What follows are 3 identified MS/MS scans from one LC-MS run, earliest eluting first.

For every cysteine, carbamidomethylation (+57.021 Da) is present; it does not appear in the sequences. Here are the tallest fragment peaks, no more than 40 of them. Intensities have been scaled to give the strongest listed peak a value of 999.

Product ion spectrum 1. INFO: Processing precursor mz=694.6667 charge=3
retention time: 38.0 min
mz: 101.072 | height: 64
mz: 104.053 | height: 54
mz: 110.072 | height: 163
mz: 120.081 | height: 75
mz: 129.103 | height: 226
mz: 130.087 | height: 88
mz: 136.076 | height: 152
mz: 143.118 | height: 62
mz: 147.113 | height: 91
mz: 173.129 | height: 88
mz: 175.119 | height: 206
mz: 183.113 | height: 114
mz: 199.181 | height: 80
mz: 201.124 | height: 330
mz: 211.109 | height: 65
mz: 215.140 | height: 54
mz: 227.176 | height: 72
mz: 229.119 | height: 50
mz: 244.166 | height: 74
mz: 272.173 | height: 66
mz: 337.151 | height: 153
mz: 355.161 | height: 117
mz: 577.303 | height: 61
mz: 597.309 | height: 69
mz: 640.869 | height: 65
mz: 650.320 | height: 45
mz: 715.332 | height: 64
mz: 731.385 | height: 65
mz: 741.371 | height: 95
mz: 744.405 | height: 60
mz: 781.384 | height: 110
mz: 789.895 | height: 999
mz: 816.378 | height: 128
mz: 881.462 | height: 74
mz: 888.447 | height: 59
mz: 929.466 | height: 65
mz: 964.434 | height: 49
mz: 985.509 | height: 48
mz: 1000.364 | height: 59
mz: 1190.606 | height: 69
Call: Q[Deamidated]VGSMPPAQQQITSGQMHR (0.90)
Modified residues: deamidation on Q1; Intensity explained: 55%; Cleavages seen: 7 of 18; Residues whose order the peaks leave open: Q1-V2, G3-M5, P7-Q11, S14-H18
Ion assignments:
| m/z | ion |
|---|---|
| 789.895 | y14++ |
| 201.124 | a2 |
| 175.119 | y1 |
| 110.072 | H immonium |
| 816.378 | y7 |
| 355.161 | b4-H2O |
| 781.384 | y14-NH3++ |
| 741.371 | y13++ |
| 929.466 | y8 |
| 211.109 | b2-H2O |
| 101.072 | Q immonium |
| 715.332 | y6 |
| 104.053 | M immonium |
| 215.140 | internal IT |
| 229.119 | b2 |

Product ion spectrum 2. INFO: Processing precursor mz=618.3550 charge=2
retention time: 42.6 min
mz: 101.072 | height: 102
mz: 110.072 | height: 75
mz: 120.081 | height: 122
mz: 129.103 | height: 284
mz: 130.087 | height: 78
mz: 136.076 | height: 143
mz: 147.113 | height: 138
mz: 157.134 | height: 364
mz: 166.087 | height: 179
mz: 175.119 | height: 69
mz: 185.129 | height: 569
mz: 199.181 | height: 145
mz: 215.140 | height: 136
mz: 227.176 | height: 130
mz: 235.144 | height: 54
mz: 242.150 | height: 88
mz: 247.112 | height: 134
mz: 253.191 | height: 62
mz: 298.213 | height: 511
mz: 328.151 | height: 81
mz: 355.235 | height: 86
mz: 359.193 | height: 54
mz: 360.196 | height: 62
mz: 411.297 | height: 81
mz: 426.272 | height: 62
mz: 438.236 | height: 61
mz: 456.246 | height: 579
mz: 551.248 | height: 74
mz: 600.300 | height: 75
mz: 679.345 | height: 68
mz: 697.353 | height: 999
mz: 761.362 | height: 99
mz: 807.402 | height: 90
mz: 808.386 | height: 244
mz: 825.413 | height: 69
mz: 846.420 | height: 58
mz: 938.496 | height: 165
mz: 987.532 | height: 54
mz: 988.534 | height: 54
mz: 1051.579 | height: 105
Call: AILLQPGSPPDK (0.99)
Modified residues: none; Intensity explained: 78%; Cleavages seen: 8 of 11; Residues whose order the peaks leave open: A1-I2, G7-S8, P10-D11
Ion assignments:
| m/z | ion |
|---|---|
| 697.353 | y7 |
| 456.246 | y4 |
| 185.129 | b2 |
| 298.213 | b3 |
| 157.134 | a2 |
| 129.103 | y1-H2O |
| 808.386 | y8-NH3 |
| 938.496 | y9 |
| 199.181 | internal IL-CO |
| 147.113 | y1 |
| 227.176 | internal IL |
| 1051.579 | y10 |
| 101.072 | Q immonium |
| 807.402 | y8-H2O |
| 242.150 | internal LQ |
| 355.235 | internal LLQ |
| 411.297 | b4 |
| 130.087 | y1-NH3 |
| 600.300 | y6 |
| 551.248 | internal PGSPPD |
| 825.413 | y8 |
| 679.345 | y7-H2O |
| 438.236 | y4-H2O |
| 359.193 | y3 |

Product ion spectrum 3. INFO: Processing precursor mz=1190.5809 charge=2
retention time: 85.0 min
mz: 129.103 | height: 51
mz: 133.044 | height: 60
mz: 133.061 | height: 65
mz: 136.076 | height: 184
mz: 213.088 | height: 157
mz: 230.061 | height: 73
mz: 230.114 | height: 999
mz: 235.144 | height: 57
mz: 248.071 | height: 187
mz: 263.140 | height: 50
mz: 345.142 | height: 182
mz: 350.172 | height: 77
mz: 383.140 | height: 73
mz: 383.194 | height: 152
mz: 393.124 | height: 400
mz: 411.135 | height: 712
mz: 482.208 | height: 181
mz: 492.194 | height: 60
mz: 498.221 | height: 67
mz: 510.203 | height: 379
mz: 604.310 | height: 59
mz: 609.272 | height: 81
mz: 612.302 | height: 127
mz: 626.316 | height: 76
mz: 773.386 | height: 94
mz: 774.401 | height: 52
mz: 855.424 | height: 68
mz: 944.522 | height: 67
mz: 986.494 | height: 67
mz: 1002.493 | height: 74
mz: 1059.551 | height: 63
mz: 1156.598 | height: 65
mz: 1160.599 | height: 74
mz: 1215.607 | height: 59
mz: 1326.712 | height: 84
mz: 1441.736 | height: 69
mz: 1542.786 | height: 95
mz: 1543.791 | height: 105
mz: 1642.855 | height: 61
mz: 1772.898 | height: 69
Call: CSYVVTN[Deamidated]GLGINVFKDPVADPN (0.95)
Modified residues: deamidation on N7; Intensity explained: 80%; Cleavages seen: 11 of 21; Residues whose order the peaks leave open: C1-S2, T6-I11, N12-V13, K15-D16, P17-A19
Ion assignments:
| m/z | ion |
|---|---|
| 230.114 | y2 |
| 411.135 | b3 |
| 393.124 | b3-H2O |
| 510.203 | b4 |
| 248.071 | b2 |
| 136.076 | Y immonium |
| 345.142 | y3 |
| 482.208 | a4 |
| 213.088 | y2-NH3 |
| 383.194 | internal DPVA |
| 612.302 | y6 |
| 609.272 | b5 |
| 350.172 | internal SYV |
| 1002.493 | y9 |
| 230.061 | b2-H2O |
| 383.140 | a3 |
| 855.424 | y8 |
| 498.221 | y5-NH3 |
| 133.061 | y1 |
| 133.044 | a1 |
| 492.194 | b4-H2O |
| 1215.607 | y11 |
| 235.144 | internal YV-CO |
| 263.140 | internal YV |

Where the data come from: Source species: Homo sapiens. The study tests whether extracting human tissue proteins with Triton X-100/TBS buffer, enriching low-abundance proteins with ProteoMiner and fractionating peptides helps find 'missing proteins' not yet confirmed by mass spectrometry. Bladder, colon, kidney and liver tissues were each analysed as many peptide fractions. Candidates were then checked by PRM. Recorded for this sample: material: bladder tissue; method: LC-MS/MS, Q Exactive HF. These are HCD spectra.